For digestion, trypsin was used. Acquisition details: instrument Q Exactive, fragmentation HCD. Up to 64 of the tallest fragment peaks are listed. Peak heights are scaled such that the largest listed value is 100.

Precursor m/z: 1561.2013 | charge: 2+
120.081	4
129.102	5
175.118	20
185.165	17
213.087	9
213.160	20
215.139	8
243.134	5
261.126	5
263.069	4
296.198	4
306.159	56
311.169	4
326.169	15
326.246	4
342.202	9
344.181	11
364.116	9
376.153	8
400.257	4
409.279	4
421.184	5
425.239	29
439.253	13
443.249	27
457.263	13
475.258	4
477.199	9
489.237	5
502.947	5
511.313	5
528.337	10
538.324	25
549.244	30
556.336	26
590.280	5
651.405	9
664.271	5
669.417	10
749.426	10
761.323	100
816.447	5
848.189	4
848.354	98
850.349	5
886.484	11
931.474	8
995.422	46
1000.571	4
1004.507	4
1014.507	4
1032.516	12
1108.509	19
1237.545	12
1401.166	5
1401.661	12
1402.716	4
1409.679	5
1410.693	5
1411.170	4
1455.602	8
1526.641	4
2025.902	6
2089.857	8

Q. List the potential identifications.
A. VIETLLM[Oxidation]DTPSSYEAAM[Oxidation]ELFSPDQDMR
Match confidence: almost certain, 99%

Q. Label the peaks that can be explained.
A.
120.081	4 imm F
129.102	5 ?
175.118	20 y1
185.165	17 a2
213.087	9 int. PD
213.160	20 b2
215.139	8 int. TL
243.134	5 int. IE
261.126	5 int. LM[Oxidation]
263.069	4 int. M[Oxidation]D
296.198	4 ?
306.159	56 y2
311.169	4 ?
326.169	15 int. IET-H2O
326.246	4 ?
342.202	9 b3
344.181	11 int. IET
364.116	9 int. M[Oxidation]DT
376.153	8 int. LM[Oxidation]D
400.257	4 ?
409.279	4 ?
421.184	5 y3
425.239	29 b4-H2O
439.253	13 ?
443.249	27 b4
457.263	13 int. IETL
475.258	4 int. TLLM[Oxidation]
477.199	9 int. LM[Oxidation]DT
489.237	5 int. LLM[Oxidation]D
502.947	5 ?
511.313	5 ?
528.337	10 a5
538.324	25 b5-H2O
549.244	30 y4
556.336	26 b5
590.280	5 ?
651.405	9 b6-H2O
664.271	5 y5
669.417	10 b6
749.426	10 ?
761.323	100 y6
816.447	5 b7
848.189	4 ?
848.354	98 y7
850.349	5 ?
886.484	11 ?
931.474	8 b8
995.422	46 y8
1000.571	4 ?
1004.507	4 ?
1014.507	4 b9-H2O
1032.516	12 b9
1108.509	19 y9
1237.545	12 y10
1401.166	5 ?
1401.661	12 ?
1402.716	4 ?
1409.679	5 ?
1410.693	5 ?
1411.170	4 ?
1455.602	8 y12
1526.641	4 y13
2025.902	6 ?
2089.857	8 y18

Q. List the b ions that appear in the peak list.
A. b2, b3, b4, b5, b6, b7, b8 and b9.

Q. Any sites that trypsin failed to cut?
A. It has none.

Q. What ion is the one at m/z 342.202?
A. Assignment for m/z 342.202: b3, i.e. the first 3 residues (VIE), charge 1+.